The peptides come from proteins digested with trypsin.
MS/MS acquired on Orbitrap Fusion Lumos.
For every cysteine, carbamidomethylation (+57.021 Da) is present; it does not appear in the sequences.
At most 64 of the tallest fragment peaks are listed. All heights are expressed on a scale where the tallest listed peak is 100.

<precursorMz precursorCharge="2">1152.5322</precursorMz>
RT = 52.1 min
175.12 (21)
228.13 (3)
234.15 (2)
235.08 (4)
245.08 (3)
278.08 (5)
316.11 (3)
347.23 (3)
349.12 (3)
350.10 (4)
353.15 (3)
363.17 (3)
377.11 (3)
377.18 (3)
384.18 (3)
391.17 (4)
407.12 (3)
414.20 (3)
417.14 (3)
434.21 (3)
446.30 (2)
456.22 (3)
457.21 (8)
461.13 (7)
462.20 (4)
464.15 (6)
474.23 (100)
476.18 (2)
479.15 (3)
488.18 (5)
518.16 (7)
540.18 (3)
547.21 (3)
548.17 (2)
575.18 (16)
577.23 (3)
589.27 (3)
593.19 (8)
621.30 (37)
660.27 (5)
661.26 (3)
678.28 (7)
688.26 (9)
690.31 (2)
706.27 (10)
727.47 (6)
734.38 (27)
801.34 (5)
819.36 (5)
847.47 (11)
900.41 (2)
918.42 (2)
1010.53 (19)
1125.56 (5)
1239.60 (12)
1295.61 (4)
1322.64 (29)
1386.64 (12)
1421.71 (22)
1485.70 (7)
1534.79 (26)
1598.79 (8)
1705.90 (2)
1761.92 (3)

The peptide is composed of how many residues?
20 amino acid residues.

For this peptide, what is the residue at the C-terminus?
R, arginine.

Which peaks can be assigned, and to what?
| m/z | ion |
|---|---|
| 175.12 | y1+ +R |
| 377.18 | y3+ +SD |
| 474.23 | y4+ +P |
| 621.30 | y5+ +F |
| 734.38 | y6+ +L |
| 847.47 | y7+ +I |
| 1010.53 | y8+ +Y |
| 1125.56 | y9+ +D |
| 1239.60 | y10+ +N |
| 1386.64 | y11+ +M[+15.9949] |
| 1485.70 | y12+ +V |
| 1598.79 | y13+ +L |
| 245.08 | b2+ +ED |
| 316.11 | b3+ +A |
| 479.15 | b4+ +M[+31.9898] |
| 593.19 | b6+ +GG |
| 706.27 | b7+ +I |
| 819.36 | b8+ +L |
| 918.42 | b9+ +V |
| 456.22 | y4-H2O+ |
| 457.21 | y4-NH3+ |
| 1322.64 | y11-CH4SO+ |
| 1421.71 | y12-CH4SO+ |
| 1534.79 | y13-CH4SO+ |
| 1761.92 | y16-CH4SO+ |
| 461.13 | b4-H2O+ |
| 518.16 | b5-H2O+ |
| 575.18 | b6-H2O+ |
| 688.26 | b7-H2O+ |
| 801.34 | b8-H2O+ |
| 900.41 | b9-H2O+ |
| 678.28 | a7+ |
| 228.13 | GGI internal |
| 235.08 | AM[+31.9898] internal |
| 278.08 | M[+31.9898]GG internal |
| 349.12 | AM[+31.9898]GG internal |
| 350.10 | DAM[+31.9898] internal |
| 377.11 | M[+15.9949]ND internal |
| 391.17 | M[+31.9898]GGI internal |
| 407.12 | DAM[+31.9898]G internal |
| 476.18 | VM[+15.9949]ND internal |
| 540.18 | M[+15.9949]NDY internal |

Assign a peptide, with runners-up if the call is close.
EDAM[+31.9898]GGILVM[+15.9949]NDYILFPSDR
Estimated confidence: 0.90

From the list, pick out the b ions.
b2, b3, b4, b6, b7, b8 and b9.

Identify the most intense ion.
m/z 474.23 = y4+; the last 4 residues (PSDR), charge 1+.